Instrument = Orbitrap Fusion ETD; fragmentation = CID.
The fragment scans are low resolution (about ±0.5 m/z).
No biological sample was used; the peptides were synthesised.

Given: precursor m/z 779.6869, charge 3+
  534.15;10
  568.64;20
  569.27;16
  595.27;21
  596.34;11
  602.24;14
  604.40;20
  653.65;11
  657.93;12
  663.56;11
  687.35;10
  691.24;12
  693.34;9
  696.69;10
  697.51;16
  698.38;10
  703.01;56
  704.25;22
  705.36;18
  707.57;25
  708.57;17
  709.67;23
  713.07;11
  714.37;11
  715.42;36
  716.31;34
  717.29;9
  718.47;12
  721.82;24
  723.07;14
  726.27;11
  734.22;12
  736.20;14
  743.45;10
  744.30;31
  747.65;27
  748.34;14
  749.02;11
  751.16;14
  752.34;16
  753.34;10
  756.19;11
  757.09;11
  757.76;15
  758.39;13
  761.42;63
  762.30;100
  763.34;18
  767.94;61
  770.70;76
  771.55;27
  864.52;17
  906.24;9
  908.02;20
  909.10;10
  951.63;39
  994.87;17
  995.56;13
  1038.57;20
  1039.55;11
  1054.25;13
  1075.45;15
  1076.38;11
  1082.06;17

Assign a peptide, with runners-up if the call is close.
SSSSSSSC(cam)SSSVAPSQHLQPMAK [very strong, 99%]

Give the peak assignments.
604.40 (y11++); 687.35 (y6+); 693.34 (b15++); 697.51 (y13++); 864.52 (y16++); 908.02 (y17++); 951.63 (y18++); 994.87 (y19++ or b20++); 1038.57 (y20++); 1082.06 (y21++)

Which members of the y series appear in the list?
y6, y11, y13, y16, y17, y18, y20 and y21.

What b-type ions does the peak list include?
b15.

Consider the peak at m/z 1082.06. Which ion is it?
The peak at m/z 1082.06 comes from y21++, that is, the last 21 residues (SSSSSCSSSVAPSQHLQPMAK), charge 2+.